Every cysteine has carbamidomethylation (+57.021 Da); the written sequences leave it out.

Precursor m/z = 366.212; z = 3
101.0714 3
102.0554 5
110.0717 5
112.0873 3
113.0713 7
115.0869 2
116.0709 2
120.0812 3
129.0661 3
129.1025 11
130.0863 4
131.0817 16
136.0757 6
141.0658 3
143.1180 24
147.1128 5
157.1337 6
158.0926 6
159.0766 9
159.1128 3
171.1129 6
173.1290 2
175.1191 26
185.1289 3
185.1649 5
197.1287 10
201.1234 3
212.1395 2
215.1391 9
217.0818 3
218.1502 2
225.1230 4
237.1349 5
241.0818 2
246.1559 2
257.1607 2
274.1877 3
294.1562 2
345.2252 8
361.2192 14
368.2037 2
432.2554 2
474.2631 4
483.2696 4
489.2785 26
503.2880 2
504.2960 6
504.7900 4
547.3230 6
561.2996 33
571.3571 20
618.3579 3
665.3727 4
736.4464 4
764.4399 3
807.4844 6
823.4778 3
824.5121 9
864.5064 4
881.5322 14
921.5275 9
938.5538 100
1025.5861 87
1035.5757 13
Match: ASGGPRPLSVR
Match probability: 99%
Theoretical neutral mass: 1095.6149 Da
Intensity explained: 56%
Cleavages seen: 8 of 10
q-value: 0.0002
Precursor neutral mass: 1095.614 Da
Fragment annotation: 112.0873: imm(R-NH3), 131.0817: a2, 141.0658: b2-H2O, 158.0926: y1-NH3, 159.0766: b2, 173.1290: int LS-CO, 175.1191: y1, 201.1234: int LS, 257.1607: y2-NH3, 274.1877: y2, 361.2192: y3, 368.2037: int GGPR, 504.2960: y10-H2O++, 571.3571: y5, 807.4844: y7-NH3, 824.5121: y7, 864.5064: y8-NH3, 881.5322: y8, 921.5275: y9-NH3, 938.5538: y9, 1025.5861: y10

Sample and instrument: Biological source: Trypanosoma brucei. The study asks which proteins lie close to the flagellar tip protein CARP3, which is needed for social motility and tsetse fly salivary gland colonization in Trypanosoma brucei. Experimental condition: material: cells; time: bloodstream form. The proteins had been digested by trypsin. Mass spectrometer: Q Exactive. Fragment m/z values are singly charged equivalents where a charge could be assigned, and as recorded otherwise.